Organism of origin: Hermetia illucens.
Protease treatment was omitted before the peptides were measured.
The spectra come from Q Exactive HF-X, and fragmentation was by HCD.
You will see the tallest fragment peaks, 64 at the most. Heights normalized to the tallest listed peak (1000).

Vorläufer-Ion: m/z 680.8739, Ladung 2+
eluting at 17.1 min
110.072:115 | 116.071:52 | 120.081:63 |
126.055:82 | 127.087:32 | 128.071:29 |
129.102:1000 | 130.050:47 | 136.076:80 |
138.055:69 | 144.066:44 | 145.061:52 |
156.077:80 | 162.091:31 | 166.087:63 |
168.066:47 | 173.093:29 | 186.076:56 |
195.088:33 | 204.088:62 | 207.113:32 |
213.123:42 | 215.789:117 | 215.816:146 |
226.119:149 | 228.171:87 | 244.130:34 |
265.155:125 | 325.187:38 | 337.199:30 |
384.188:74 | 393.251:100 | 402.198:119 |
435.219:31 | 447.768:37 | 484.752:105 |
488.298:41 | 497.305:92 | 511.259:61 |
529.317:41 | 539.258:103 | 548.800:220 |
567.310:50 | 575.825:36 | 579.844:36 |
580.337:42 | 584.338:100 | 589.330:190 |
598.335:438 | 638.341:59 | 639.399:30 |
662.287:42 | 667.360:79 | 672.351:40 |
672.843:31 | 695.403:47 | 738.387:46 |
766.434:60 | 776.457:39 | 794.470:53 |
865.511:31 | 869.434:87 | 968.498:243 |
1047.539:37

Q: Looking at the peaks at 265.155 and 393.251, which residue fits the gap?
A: gap=128.096; residue=lysine (K); residue mass=128.095

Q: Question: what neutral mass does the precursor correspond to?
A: Neutral mass: 1359.733 Da; formula: (m/z − 1.00728) × 2.

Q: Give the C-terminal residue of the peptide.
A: The residue is phenylalanine (F).

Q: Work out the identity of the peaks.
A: 166.087 y(1); 265.155 y(2); 393.251 y(3); 579.844 y(10)++; 402.198 b(4); 539.258 b(5); 667.360 b(6); 738.387 b(7); 869.434 b(8); 435.219 b(8)++; 968.498 b(9); 484.752 b(9)++; 548.800 b(10)++; 598.335 b(11)++; 384.188 b(4)-H2O; 589.330 b(11)-H2O++; 511.259 a(5); 337.199 internal KAH; 110.072 Imm-H; 120.081 Imm-F

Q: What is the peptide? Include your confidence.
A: SDKAHKAMVKVF (firm, 99%)

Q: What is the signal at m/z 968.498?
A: m/z 968.498 is due to b(9), that is, the first 9 residues (SDKAHKAMV), charge 1+.